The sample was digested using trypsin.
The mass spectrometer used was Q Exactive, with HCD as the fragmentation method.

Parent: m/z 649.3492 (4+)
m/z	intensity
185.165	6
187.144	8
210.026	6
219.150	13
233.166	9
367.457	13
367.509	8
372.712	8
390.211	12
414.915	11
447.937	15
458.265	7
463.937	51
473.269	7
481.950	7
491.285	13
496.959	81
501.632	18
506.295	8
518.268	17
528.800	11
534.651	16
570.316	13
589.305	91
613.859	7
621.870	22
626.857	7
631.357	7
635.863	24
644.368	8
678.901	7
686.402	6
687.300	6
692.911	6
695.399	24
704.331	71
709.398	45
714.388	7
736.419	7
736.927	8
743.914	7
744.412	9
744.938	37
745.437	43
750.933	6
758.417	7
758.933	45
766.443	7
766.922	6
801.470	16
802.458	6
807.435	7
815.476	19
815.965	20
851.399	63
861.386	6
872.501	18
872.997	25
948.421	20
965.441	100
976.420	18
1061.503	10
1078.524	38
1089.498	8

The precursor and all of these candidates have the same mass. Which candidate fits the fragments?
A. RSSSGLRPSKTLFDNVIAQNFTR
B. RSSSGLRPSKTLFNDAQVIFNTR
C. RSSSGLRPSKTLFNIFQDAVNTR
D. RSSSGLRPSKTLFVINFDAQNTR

Pick D, RSSSGLRPSKTLFVINFDAQNTR. Compare the matched b and y ions: 9 for A, 9 for B, 9 for C and 18 for D.

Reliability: 99%
Annotation:
y3: 390.211
y4: 518.268
y5: 589.305
y6: 704.331
y7: 851.399
y8: 965.441
y9: 1078.524
b7: 744.412
b7²⁺: 372.712
b10²⁺: 528.800
b12²⁺: 635.863
b13²⁺: 709.398
b13³⁺: 473.269
b14²⁺: 758.933
b14³⁺: 506.295
b15²⁺: 815.476
b16²⁺: 872.501
b22³⁺: 807.435
y6-NH3: 687.300
y8-NH3: 948.421
y9-NH3: 1061.503
b11-H2O²⁺: 570.316
b12-H2O²⁺: 626.857
b16²⁺ iso1: 872.997